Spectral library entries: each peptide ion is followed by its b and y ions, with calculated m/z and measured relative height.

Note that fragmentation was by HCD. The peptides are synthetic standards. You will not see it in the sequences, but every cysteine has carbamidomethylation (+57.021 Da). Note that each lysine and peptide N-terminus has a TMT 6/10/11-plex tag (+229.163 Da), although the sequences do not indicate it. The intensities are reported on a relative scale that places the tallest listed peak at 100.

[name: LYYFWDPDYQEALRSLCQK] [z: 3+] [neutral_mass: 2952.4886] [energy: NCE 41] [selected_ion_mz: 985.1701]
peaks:
• 343.254 → 100 (b1),
• 376.276 → 26 (y1),
• 504.334 → 8 (y2),
• 506.318 → 69 (b2),
• 510.795 → 1 (y6^2),
• 602.855 → 3 (y8^2),
• 664.365 → 16 (y3),
• 669.381 → 43 (b3),
• 731.406 → 1 (y10^2),
• 777.449 → 8 (y4),
• 812.938 → 9 (y11^2),
• 816.449 → 22 (b4),
• 864.481 → 15 (y5),
• 918.977 → 7 (y13^2),
• 976.491 → 3 (y14^2),
• 1002.529 → 4 (b5),
• 1020.582 → 2 (y6),
• 1117.556 → 18 (b6),
• 1145.573 → 3 (b16^2),
• 1204.703 → 4 (y8),
• 1329.635 → 3 (b8),
• 1333.746 → 2 (y9),
• 1624.868 → 5 (y11),
• 1836.948 → 4 (y13)
$$$$

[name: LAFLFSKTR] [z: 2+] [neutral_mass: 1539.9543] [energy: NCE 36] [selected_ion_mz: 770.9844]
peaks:
• 175.119 → 29 (y1),
• 276.167 → 5 (y2),
• 343.254 → 84 (b1),
• 414.291 → 58 (b2),
• 490.808 → 2 (y6^2),
• 561.360 → 47 (b3),
• 564.342 → 5 (y7^2),
• 599.861 → 8 (y8^2),
• 633.424 → 13 (y3),
• 674.444 → 31 (b4),
• 683.929 → 13 (b8^2),
• 720.457 → 19 (y4),
• 821.512 → 14 (b5),
• 867.525 → 35 (y5),
• 908.544 → 5 (b6),
• 980.609 → 35 (y6),
• 1127.677 → 52 (y7),
• 1198.715 → 100 (y8),
• 1265.802 → 4 (b7)
$$$$

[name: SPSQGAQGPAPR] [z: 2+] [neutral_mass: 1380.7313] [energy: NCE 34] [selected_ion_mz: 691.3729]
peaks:
• 175.119 → 8 (y1),
• 272.172 → 9 (y2),
• 317.202 → 100 (b1),
• 440.262 → 5 (y4),
• 497.283 → 10 (y5),
• 501.287 → 5 (b3),
• 533.275 → 20 (y11^2),
• 625.342 → 7 (y6),
• 629.346 → 10 (b4),
• 686.367 → 5 (b5),
• 753.400 → 14 (y8),
• 757.404 → 14 (b6),
• 881.459 → 5 (y9),
• 885.463 → 17 (b7),
• 942.484 → 14 (b8),
• 968.491 → 6 (y10),
• 1065.544 → 82 (y11),
• 1110.574 → 18 (b10)
$$$$

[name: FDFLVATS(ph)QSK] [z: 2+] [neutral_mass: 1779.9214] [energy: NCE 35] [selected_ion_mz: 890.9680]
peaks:
• 376.276 → 24 (y1),
• 377.239 → 15 (b1),
• 463.308 → 14 (y2),
• 492.266 → 75 (b2),
• 591.366 → 14 (y3),
• 639.334 → 40 (b3),
• 752.418 → 52 (b4),
• 851.486 → 100 (b5),
• 922.524 → 25 (b6),
• 930.450 → 2 (y6),
• 1023.571 → 5 (b7)
$$$$

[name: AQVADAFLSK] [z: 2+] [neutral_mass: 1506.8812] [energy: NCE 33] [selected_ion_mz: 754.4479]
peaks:
• 301.207 → 43 (b1),
• 376.276 → 28 (y1),
• 429.266 → 62 (b2),
• 463.308 → 44 (y2),
• 528.334 → 38 (b3),
• 576.392 → 26 (y3),
• 599.371 → 21 (b4),
• 714.398 → 100 (b5),
• 723.460 → 26 (y4),
• 785.435 → 31 (b6),
• 794.497 → 81 (y5),
• 909.524 → 25 (y6),
• 932.504 → 35 (b7),
• 980.561 → 49 (y7),
• 1045.588 → 26 (b8),
• 1079.630 → 24 (y8),
• 1132.620 → 9 (b9),
• 1207.688 → 20 (y9)
$$$$